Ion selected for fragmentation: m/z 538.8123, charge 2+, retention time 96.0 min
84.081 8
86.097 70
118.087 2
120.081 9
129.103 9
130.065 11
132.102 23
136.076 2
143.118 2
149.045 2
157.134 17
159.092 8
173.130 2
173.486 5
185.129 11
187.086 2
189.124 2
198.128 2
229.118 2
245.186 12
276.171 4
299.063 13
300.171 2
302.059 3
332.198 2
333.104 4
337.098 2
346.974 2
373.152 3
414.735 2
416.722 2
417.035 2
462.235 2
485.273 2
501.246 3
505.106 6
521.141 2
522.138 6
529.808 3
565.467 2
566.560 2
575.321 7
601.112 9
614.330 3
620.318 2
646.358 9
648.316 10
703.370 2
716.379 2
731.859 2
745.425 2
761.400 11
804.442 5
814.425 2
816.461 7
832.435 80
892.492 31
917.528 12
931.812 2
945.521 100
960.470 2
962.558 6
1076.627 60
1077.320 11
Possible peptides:
#1 ALFKDAWLL [99%]
Modified residues: none
Calculated mass: 1075.6066 Da
Share of listed intensity explained: 66%
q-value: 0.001
Protein match: F-box only protein 42 (FBXO42, Q6P3S6)
Protein positions: 307-315
Neutral mass: 1075.610 Da
Peak assignments: 132.10 y1, 245.19 y2, 745.43 y6, 892.49 y7, 185.13 b2, 332.20 b3, 575.32 b5, 646.36 b6, 832.44 b7, 416.72 b7 2+, 945.52 b8, 814.43 b7-H2O, 157.13 a2, 804.44 a7, 917.53 a8, 529.81 parent-H2O 2+, 276.17 int FK, 300.17 int WL, 373.15 int DAW, 462.24 int FKDA, 501.25 int KDAW, 84.08 imm K-NH3, 86.10 imm L/I, 120.08 imm F, 159.09 imm W

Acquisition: Sample from Homo sapiens. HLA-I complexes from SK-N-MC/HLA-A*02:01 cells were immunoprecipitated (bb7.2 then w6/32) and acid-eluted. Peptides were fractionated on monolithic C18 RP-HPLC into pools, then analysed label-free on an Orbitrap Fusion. The sample: run type: fraction series; strain: SK-N-MC expressing HLA-A*02:01; material: cells; health: Ewing sarcoma; treatment: untreated; extract: HLA class I peptides (bb7.2 immunoprecipitation); fraction: 5. Digestion protocol: none (no protease). Instrument for these spectra: Orbitrap Fusion.